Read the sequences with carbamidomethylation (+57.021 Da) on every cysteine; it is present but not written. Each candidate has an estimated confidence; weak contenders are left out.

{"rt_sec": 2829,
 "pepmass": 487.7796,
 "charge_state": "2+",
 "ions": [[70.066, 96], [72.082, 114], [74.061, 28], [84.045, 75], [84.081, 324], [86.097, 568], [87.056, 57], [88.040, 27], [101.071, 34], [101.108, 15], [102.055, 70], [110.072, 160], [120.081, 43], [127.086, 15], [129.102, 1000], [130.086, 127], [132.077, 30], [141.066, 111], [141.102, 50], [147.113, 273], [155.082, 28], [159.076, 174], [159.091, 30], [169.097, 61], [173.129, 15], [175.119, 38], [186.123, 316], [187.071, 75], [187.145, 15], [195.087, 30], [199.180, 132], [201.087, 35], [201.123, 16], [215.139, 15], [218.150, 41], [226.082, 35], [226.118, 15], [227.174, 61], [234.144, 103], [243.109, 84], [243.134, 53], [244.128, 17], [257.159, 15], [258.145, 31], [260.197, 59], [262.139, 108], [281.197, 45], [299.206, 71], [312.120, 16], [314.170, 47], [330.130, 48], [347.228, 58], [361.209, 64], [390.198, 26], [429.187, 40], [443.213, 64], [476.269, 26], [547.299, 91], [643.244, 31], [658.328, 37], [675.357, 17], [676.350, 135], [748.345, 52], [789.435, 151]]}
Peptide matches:
* GKIEAELSK | 0.99
Chemical formula: C42H75N11O15; Theoretical neutral mass: 973.5444 Da; Precursor mass error: +0.2 ppm; Bond coverage: 6 of 8; Residues the ladder does not order: G1-K2, E4-A5
Assigned peaks: 147.113 = y1; 234.144 = y2; 347.228 = y3; 476.269 = y4; 676.350 = y6; 789.435 = y7; 186.123 = b2; 299.206 = b3; 129.102 = y1-18; 130.086 = y1-17; 169.097 = b2-17; 281.197 = b3-18; 312.120 = internal EAE-18; 314.170 = internal IEA; 330.130 = internal EAE; 443.213 = internal IEAE; 84.045 = Imm-E-18; 84.081 = Imm-K-17; 86.097 = Imm-L/I; 101.108 = Imm-K; 102.055 = Imm-E

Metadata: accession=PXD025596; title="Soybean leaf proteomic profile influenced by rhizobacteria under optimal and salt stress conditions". The sample derives from Glycine max. Digestion protease: trypsin. Spectra were acquired on Q Exactive HF.